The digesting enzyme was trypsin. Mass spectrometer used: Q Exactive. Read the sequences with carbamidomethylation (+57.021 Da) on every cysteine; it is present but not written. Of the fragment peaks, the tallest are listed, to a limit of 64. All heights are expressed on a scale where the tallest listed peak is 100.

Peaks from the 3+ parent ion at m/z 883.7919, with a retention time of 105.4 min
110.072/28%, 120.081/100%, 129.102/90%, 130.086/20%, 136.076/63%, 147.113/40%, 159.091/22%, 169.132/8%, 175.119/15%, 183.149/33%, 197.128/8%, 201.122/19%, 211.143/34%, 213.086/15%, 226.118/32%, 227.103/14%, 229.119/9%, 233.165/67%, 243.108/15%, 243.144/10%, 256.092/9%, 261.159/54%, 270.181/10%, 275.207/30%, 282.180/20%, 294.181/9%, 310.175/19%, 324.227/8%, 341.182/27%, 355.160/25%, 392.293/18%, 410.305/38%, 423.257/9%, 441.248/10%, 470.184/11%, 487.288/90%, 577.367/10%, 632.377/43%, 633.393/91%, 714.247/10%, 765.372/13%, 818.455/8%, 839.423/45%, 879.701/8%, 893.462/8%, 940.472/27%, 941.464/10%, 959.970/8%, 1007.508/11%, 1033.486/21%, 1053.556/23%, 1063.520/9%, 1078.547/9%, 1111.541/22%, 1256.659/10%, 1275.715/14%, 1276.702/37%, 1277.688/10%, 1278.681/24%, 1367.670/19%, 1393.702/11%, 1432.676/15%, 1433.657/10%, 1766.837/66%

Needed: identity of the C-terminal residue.
That is lysine (K).

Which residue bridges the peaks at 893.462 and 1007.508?
Observed difference: 114.046. Matching residue: asparagine (N). Residue mass: 114.043.

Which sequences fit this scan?
FLVENKPELWDSLANKYDPDKK - near certain

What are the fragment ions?
ion	m/z
y1	147.113
y2	275.207
y4	487.288
y6	765.372
y7	893.462
y8	1007.508
y9	1078.547
y11	1278.681
y12	1393.702
y16^2+	959.970
b2	261.159
b10	1256.659
y1-H2O	129.102
y1-NH3	130.086
b8-NH3	940.472
b9-NH3	1053.556
a2	233.165
PDK internal	341.182
Imm-F	120.081
Imm-Y	136.076
Imm-W	159.091

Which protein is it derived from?
Uncharacterized protein (Q3LBA5), residues 93 to 114; number of other genes with the same peptide: 1.

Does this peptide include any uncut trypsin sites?
missed=2; after K16 and K21.

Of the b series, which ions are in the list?
b2 and b10.

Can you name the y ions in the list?
y1, y2, y4, y6, y7, y8, y9, y11, y12 and y16.